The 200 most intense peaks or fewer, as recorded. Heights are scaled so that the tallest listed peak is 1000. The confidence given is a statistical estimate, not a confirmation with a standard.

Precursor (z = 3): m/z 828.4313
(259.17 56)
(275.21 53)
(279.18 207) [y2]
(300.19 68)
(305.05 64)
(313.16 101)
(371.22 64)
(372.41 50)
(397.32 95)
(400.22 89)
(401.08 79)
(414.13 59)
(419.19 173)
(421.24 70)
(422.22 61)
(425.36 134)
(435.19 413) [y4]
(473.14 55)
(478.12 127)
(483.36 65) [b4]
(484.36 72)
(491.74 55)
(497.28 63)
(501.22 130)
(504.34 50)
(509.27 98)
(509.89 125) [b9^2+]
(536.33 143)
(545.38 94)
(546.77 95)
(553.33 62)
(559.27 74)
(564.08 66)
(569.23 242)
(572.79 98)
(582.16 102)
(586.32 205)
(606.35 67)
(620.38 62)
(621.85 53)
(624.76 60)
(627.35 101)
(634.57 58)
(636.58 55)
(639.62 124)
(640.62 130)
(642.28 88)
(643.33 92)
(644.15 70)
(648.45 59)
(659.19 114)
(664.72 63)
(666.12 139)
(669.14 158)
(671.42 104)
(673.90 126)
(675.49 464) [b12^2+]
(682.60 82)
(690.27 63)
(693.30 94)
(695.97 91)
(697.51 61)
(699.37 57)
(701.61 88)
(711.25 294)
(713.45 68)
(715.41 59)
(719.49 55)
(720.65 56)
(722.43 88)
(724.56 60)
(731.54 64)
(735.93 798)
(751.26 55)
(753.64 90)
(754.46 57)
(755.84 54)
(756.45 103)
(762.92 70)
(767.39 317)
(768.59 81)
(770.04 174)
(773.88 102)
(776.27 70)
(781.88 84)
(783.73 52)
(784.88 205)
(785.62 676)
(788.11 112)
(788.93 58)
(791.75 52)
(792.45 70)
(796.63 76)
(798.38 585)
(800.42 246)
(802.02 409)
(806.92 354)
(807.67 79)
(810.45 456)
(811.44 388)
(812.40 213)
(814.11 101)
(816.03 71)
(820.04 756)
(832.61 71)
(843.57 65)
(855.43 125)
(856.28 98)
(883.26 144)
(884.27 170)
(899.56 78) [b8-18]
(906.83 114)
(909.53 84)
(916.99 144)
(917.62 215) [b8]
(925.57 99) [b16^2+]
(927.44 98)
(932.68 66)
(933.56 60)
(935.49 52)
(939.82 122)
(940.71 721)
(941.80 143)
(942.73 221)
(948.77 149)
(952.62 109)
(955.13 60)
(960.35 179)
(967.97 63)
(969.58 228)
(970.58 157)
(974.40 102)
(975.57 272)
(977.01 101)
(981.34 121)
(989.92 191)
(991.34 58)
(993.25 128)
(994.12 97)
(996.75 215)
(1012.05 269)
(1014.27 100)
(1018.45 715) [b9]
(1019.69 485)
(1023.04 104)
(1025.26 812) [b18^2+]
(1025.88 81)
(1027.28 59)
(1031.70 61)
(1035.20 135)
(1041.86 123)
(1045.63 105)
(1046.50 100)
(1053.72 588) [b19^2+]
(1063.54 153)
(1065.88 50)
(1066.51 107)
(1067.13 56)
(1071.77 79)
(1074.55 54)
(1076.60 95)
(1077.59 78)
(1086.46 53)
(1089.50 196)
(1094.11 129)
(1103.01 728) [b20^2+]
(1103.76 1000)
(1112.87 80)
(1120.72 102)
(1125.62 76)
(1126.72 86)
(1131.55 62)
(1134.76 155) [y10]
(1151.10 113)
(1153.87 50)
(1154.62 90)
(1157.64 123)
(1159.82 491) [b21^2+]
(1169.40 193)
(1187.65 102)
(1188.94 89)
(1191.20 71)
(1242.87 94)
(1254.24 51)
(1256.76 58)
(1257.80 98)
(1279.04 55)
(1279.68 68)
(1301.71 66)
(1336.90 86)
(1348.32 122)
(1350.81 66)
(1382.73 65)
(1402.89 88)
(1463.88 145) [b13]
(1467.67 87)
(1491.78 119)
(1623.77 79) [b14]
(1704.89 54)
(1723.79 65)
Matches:
1. (+43.01)-AVIRTGEFTPYANC(+57.02)ILQAGVLF 70%

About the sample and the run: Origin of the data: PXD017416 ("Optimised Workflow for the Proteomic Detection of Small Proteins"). This one is from Bacillus subtilis subsp. subtilis str. 168. Sample conditions: strain: 168 trp+; material: cells; extract: Lys-C digest; method: LTQ Orbitrap Elite, CID. Peptide fragmentation: CID. Fragment tolerance: 0.5 m/z.